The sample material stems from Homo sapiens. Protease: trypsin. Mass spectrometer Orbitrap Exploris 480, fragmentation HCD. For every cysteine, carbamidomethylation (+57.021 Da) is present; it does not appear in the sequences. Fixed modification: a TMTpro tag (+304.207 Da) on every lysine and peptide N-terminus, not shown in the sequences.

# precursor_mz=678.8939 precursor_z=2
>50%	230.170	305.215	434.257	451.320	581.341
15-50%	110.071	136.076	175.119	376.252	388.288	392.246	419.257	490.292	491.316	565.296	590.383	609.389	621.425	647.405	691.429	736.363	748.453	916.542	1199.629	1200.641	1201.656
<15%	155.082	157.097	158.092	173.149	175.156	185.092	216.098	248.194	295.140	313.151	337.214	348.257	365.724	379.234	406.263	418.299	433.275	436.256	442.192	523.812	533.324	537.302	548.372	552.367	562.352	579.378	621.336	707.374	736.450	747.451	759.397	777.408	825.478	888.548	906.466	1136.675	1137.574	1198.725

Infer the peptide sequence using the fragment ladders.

The precursor appears at m/z 678.8939 with charge 2+; its neutral mass is 1355.773 Da.

Series: y; read from: C-terminus; start: water plus a proton (19.018):
y1 451.320: +432.302 = K(+304.21)
y3 621.425: +170.105 = perhaps A + V, or G + L/I (order unknown)
y4 736.450: +115.025 = D
Between the last y ion and the whole peptide (MH+): 620.33 = perhaps C(+57.02) + R, after taking off the terminal +304.21 (order unknown)

The b series is read from the N-terminus and starts from a proton (1.007):
b1 376.252: +375.245 = A with the terminal +304.21
b2 490.292: +114.040 = N
b3 621.336: +131.044 = M
b4 736.363: +115.027 = D
b6 906.466: +170.103 = perhaps A + V, or G + L/I (order unknown)
Remainder from the last b ion to MH+ minus water: 432.30 = K(+304.21)

Partial sequence: ANMD<170.103>K.

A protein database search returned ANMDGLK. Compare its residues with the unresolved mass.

- GL: calculated 170.106, observed 170.103
The peptide's calculated mass is 1355.773 Da.

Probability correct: 95%
Matched peaks:
y1: 451.320
y3: 621.425
y4: 736.450
b1: 376.252
b2: 490.292
b3: 621.336
b4: 736.363
b6: 906.466
a1: 348.257
intact tag: 305.215